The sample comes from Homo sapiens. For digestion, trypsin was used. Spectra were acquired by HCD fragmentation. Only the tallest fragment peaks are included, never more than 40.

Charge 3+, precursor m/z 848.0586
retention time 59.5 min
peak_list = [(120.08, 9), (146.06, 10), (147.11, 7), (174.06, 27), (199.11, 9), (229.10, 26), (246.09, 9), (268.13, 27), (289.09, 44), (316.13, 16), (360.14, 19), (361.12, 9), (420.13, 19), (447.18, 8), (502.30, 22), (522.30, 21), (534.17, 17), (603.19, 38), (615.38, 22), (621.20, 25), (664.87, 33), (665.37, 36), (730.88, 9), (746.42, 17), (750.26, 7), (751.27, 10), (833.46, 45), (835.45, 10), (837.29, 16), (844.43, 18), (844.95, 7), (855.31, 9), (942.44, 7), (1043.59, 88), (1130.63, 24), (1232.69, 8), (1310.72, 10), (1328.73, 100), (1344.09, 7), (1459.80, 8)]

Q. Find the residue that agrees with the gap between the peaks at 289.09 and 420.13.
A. Subtraction gives 131.04, which matches the residue mass of methionine (M) (131.04).

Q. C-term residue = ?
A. Lysine, written K.

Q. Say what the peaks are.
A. y12 = 1328.73, y9 = 1043.59, y7 = 833.46, b2 = 289.09, b5-18 = 603.19, y12^2 iso1 = 665.37, y12^2 = 664.87, b1 = 174.06, internal PM = 229.10, b5 = 621.20, y10 = 1130.63, y4 = 502.30, y5 = 615.38, y9^2 = 522.30, internal PMM = 360.14, b3 = 420.13, y15^2 = 844.43, b4 = 534.17, y6 = 746.42, internal SPM = 316.13, b7-18 = 837.29, y12-18 = 1310.72, a1 = 146.06, internal DMN = 361.12, b7 = 855.31, internal MN = 246.09, internal PT = 199.11, imm(F) = 120.08, internal SPMM = 447.18, y1 = 147.11, b6-18 = 750.26

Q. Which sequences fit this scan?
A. {"(ac)-MDMNSFSPMMPTSPLSMINQIK": "secure, 99%"}

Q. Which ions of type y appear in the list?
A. y1, y4, y5, y6, y7, y9, y10, y12 and y15.